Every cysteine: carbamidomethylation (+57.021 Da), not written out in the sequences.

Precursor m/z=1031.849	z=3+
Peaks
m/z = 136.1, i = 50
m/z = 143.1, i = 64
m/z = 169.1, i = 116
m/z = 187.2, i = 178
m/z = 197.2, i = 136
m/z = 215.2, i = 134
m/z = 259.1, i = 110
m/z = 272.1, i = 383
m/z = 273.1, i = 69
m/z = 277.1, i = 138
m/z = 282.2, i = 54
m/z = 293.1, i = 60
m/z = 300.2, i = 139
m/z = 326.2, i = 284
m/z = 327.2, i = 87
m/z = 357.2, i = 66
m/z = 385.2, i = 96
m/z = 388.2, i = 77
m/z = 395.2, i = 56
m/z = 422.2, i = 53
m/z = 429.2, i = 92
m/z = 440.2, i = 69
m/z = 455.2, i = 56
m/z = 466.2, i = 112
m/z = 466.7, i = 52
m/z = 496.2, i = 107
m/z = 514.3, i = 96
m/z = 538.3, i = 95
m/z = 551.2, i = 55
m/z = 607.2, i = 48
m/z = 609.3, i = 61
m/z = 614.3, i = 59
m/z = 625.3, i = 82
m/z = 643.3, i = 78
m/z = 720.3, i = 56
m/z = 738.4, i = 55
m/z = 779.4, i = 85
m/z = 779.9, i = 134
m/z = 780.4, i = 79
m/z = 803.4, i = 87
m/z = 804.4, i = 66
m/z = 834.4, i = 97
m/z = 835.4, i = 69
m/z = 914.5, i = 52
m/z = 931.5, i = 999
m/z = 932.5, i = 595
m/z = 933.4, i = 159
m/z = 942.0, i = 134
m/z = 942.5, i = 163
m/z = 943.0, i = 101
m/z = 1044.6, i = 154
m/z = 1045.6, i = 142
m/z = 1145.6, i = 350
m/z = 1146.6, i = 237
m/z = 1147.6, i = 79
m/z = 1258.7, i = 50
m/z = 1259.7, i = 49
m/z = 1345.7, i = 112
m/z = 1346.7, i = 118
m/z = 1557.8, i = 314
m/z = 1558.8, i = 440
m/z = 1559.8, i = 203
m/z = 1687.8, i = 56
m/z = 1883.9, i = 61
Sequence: DVGLEEFEYEPVEPDSITLPGYRPTIK
How sure: 99%
Calculated monoisotopic mass: 3092.5230 Da
Bonds covered: 14 of 26
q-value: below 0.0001
Protein: Acetolactate synthase (Tery_2843, Q110Q7)
Marked peaks: 614.3 y5; 834.4 y7; 931.5 y8; 466.2 y8^2; 1044.6 y9; 1145.6 y10; 1258.7 y11; 1345.7 y12; 1557.8 y14; 779.9 y14^2; 942.5 y17^2; 215.2 b2; 272.1 b3; 385.2 b4; 514.3 b5; 643.3 b6; 440.2 y4-H2O; 914.5 y8-NH3; 496.2 b5-H2O; 625.3 b6-H2O; 187.2 a2; 357.2 a4; 136.1 imm. Y; 932.5 y8 13C; 1146.6 y10 13C; 1259.7 y11 13C

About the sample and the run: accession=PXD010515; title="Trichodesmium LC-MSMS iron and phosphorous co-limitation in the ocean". The sample analysed here came from Trichodesmium erythraeum IMS101. The sample: strain: IMS101. Digestion was done with trypsin. Instrument of acquisition: Orbitrap Fusion. The fragment scans are low resolution (about ±0.5 m/z).